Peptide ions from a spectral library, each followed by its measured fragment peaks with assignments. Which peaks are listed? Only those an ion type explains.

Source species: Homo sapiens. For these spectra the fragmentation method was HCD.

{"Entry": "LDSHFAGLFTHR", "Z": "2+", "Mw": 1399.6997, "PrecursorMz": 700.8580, "mz": [110.0715, 112.0875, 120.0809, 158.0924, 175.1192, 197.1034, 201.1230, 225.0981, 229.1177, 257.1409, 285.1335, 295.1506, 413.2228, 425.2156, 435.2003, 453.2097, 543.2823, 560.2932, 586.7994, 600.2783, 644.3153, 673.3748, 692.3480, 730.3969, 801.4352, 948.5042], "intensity": [77, 5, 25, 6, 58, 16, 24, 45, 15, 5, 8, 5, 7, 31, 16, 24, 21, 19, 19, 15, 8, 7, 6, 66, 100, 88], "ion": ["imm(H)", "imm(R-NH3)", "imm(F)", "y1-NH3", "y1", "SH-CO internal", "a2", "SH internal", "b2", "HF-CO internal", "HF internal", "y2-NH3", "y3", "a4", "b4-H2O", "b4", "y9^2", "y4", "y10^2", "b5", "y11^2", "y5", "precursor-NH3^2", "y6", "y7", "y8"]}
Confidence: secure

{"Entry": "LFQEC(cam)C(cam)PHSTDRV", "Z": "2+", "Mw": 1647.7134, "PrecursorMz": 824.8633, "mz": [120.0810, 133.0424, 230.1128, 233.1642, 235.1184, 240.0972, 258.1080, 261.1592, 274.1863, 276.1337, 389.2171, 405.1772, 418.1383, 490.2612, 518.2642, 577.2921, 685.7798, 686.2758, 714.3513, 768.3149, 794.3828, 811.4039, 971.4352, 1131.4659, 1260.5034, 1371.5415, 1388.5659], "intensity": [70, 13, 13, 71, 10, 12, 22, 22, 43, 20, 23, 5, 11, 27, 9, 48, 19, 24, 19, 9, 10, 100, 34, 50, 38, 15, 23], "ion": ["imm(F)", "imm(C(cam))", "QE-CO internal", "a2", "PH internal", "QE-H2O internal", "QE internal", "b2", "y2", "FQ internal", "b3", "FQE internal", "QEC(cam) internal", "y4", "b4", "y5", "y11-H2O^2", "y11-NH3^2", "y6", "y12^2", "y7-NH3", "y7", "y8", "y9", "b10", "y11-NH3", "y11"]}
Confidence: secure